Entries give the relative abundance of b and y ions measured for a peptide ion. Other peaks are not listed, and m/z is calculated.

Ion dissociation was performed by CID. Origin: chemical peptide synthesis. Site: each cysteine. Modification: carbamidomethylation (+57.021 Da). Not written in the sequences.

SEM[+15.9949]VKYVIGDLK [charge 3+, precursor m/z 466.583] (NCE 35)
147.113 20 y1
217.082 110 b2
260.197 450 y2
273.168 170 y5 2+
296.144 20 b5 2+
322.703 60 y6 2+
364.117 120 b3
375.224 40 y3
377.676 100 b6 2+
404.234 130 y7 2+
427.210 430 b7 2+
432.245 679 y4
483.752 250 b8 2+
512.263 10 b9 2+
517.816 80 y9 2+
545.329 979 y5
569.776 250 b10 2+
591.281 999 b5
626.318 20 b11 2+
644.398 100 y6
655.855 20 y11 2+
754.344 250 b6
807.461 50 y7
853.412 290 b7

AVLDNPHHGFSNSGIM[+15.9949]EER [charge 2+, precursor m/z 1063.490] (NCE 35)
304.162 49 y2
433.204 33 y3
513.267 33 b5
580.240 49 y4
690.304 131 y12 2+
747.378 262 b7
750.345 65 y6
758.833 802 y13 2+
773.873 49 b15 2+
807.360 426 y14 2+
837.377 82 y7
864.381 639 y15 2+
884.437 688 b8
921.895 131 y16 2+
941.459 147 b9
951.420 82 y8
976.434 16 b18 2+
978.437 197 y17 2+
1027.971 65 y18 2+
1038.452 229 y9
1088.527 180 b10
1185.521 115 y10
1242.542 999 y11
1289.602 131 b12
1376.634 49 b13
1379.601 672 y12
1516.660 65 y13
1546.740 98 b15
1613.713 147 y14
1693.775 16 b16
1822.818 82 b17
1951.860 65 b18

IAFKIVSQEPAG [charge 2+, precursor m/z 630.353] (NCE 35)
244.129 410 y3
332.197 20 b3
373.172 350 y4
444.271 10 b8 2+
460.292 60 b4
501.230 90 y5
508.792 50 b9 2+
538.293 60 y10 2+
557.319 230 b10 2+
573.376 90 b5
588.262 709 y6
592.837 519 b11 2+
672.444 999 b6
687.331 80 y7
759.476 110 b7
800.415 60 y8
887.535 739 b8
928.510 20 y9
1016.578 649 b9
1075.578 30 y10

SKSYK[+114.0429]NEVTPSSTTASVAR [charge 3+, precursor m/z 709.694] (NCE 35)
216.134 30 b2
246.156 20 y2
303.166 10 b3
345.224 30 y3
354.687 10 b5 2+
432.257 120 y4
466.230 50 b4
476.230 40 b7 2+
488.757 999 y10 2+
503.294 190 y5
525.764 250 b8 2+
539.280 370 y11 2+
576.288 919 b9 2+
588.815 10 y12 2+
604.341 180 y6
624.815 60 b10 2+
653.336 30 y13 2+
668.331 100 b11 2+
705.389 30 y7
762.370 90 b13 2+
792.421 200 y8
812.894 70 b14 2+
822.410 30 b6
831.426 20 y15 2+
848.413 120 b15 2+
879.453 140 y9
891.929 40 b16 2+
912.958 10 y16 2+
941.463 60 b17 2+
951.453 50 b7
956.474 50 y17 2+
976.506 889 y10
1050.521 210 b8
1077.553 210 y11
1151.569 490 b9
1176.622 10 y12

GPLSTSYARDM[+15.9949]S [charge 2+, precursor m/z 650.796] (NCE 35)
253.085 101 y2
268.166 67 b3
355.198 79 b4
368.112 45 y3
379.661 22 y6 2+
423.177 11 y7 2+
456.245 45 b5
467.243 11 b9 2+
473.700 22 y8 2+
517.216 90 y9 2+
524.213 427 y4
543.277 90 b6
573.758 45 y10 2+
595.250 314 y5
598.274 999 b11 2+
622.285 123 y11 2+
706.341 34 b7
758.314 281 y6
777.378 34 b8
845.346 449 y7
933.479 135 b9
946.393 370 y8
1033.426 393 y9
1048.506 79 b10
1146.510 56 y10

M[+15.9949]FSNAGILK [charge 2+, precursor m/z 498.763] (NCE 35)
147.113 30 y1
251.173 10 y5 2+
260.197 270 y2
295.111 320 b2
373.281 40 y3
382.143 70 b3
430.302 170 y4
567.223 60 b5
615.382 220 y6
624.245 30 b6
702.414 999 y7
737.329 90 b7
849.483 110 y8
850.413 80 b8

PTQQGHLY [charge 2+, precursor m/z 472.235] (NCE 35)
182.081 98 y1
199.108 155 b2
295.165 239 y2
309.156 113 y5 2+
325.156 802 b6 2+
327.166 56 b3
373.185 141 y6 2+
381.698 999 b7 2+
423.709 56 y7 2+
432.224 56 y3
455.225 141 b4
489.246 169 y4
512.246 14 b5
617.304 141 y5
649.305 746 b6
745.363 239 y6
762.389 98 b7
846.410 183 y7

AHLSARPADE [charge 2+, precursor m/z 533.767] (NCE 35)
209.103 519 b2
263.087 10 y2
322.187 370 b3
367.209 10 b7 2+
402.727 40 b8 2+
409.219 50 b4
429.719 30 y8 2+
431.177 130 y4
460.241 290 b9 2+
480.257 50 b5
498.249 310 y9 2+
587.278 410 y5
636.358 130 b6
658.315 150 y6
733.410 20 b7
745.348 669 y7
804.448 20 b8
858.432 999 y8
919.474 30 b9

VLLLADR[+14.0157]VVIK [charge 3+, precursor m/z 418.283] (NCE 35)
213.160 110 b2
326.244 20 b3
407.761 30 y7 2+
464.303 100 y8 2+
520.845 999 y9 2+
577.387 110 y10 2+

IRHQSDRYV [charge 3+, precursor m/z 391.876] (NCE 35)
135.600 91 b2 2+
204.129 227 b3 2+
268.159 500 b4 2+
270.192 318 b2
281.150 45 y2
311.675 318 b5 2+
369.188 136 b6 2+
384.188 227 y6 2+
407.251 999 b3
437.251 136 y3
447.239 136 b7 2+
452.717 500 y7 2+
528.770 91 b8 2+
530.768 500 y8 2+
535.310 45 b4
552.278 363 y4
639.310 726 y5
767.368 91 y6

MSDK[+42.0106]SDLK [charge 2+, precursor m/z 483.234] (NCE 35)
147.113 60 y1
219.080 200 b2
260.197 679 y2
334.107 50 b3
353.639 20 b6 2+
374.198 60 y6 2+
375.224 60 y3
410.181 10 b7 2+
417.714 120 y7 2+
462.256 220 y4
504.212 90 b4
591.244 30 b5
632.361 170 y5
706.271 669 b6
747.388 789 y6
819.355 120 b7
834.420 999 y7